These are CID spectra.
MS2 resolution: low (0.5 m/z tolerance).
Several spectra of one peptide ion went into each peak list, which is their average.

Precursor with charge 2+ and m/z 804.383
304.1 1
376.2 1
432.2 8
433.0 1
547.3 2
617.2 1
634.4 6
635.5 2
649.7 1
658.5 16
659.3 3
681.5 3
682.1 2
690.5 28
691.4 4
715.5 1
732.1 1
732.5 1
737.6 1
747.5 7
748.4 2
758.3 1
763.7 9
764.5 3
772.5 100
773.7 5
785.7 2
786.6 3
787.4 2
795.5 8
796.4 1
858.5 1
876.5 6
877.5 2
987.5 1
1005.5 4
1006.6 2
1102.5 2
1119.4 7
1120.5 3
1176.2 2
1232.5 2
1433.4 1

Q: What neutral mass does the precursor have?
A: (m/z − 1.00728) × 2 = 1606.751 Da.

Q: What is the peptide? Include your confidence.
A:
* LDM[+15.9949]LNEELSDKER [99%]

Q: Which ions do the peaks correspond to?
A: 690.5 [y11(2+)]; 432.2 [y3]; 795.5 [p-H2O(2+)]; 1119.4 [y9]; 747.5 [y6]; 634.4 [y5]; 876.5 [y7]; 1005.5 [y8]; 1120.5 [y9 M+1]; 681.5 [y11-H2O(2+)]; 1232.5 [y10]; 1102.5 [y9-NH3]; 877.5 [y7 M+1]; 748.4 [y6 M+1]; 547.3 [y4]; 635.5 [y5 M+1]; 1006.6 [y8 M+1]